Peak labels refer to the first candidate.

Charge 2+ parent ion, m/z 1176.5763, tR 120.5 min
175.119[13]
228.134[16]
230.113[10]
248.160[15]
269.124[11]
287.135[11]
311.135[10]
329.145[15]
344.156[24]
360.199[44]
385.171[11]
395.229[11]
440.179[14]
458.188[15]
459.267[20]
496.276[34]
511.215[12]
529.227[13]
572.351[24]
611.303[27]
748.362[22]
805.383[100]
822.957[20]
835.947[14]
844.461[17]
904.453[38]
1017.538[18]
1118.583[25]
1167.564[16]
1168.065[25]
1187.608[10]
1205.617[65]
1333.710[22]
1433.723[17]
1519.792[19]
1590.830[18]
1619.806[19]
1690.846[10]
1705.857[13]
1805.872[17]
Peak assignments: y2 +TK = 248.160, y3 +F = 395.229, y4 +T = 496.276, y5 +D = 611.303, y6 +H = 748.362, y7 +G = 805.383, y8 +V = 904.453, y9 +L = 1017.538, y10 +T = 1118.583, y11 +S = 1205.617, y12 +K = 1333.710, y13 +W = 1519.792, y14 +A = 1590.830, y11-H2O = 1187.608, b4-H2O = 329.145, prec-H2O++ = 1167.564, prec-NH3++ = 1168.065
Potential peptides:
* TSGTTEANAWKSTLVGHDTFTK | 99%
PTMs: none; Chemical formula: C102H158N28O36; Theoretical neutral mass: 2351.1394 Da; Precursor mass error: -0.6 ppm; Bonds covered: 13 of 21; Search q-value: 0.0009; From protein: Streptavidin (P22629); Protein's organism: Streptomyces avidinii; Neutral mass: 2351.138 Da; Termini: one end was not made by the enzyme

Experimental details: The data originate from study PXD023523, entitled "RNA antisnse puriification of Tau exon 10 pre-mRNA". Sample from Homo sapiens. Recorded for this sample: strain: SH-SY5Y; material: cells; genotype: stably expressing Tau minigene; treatment: Tau minigene pre-mRNA probe pull-down; extract: RNA antisense purification after UV crosslinking. Digested with trypsin. Spectra were recorded on Q Exactive HF using HCD fragmentation.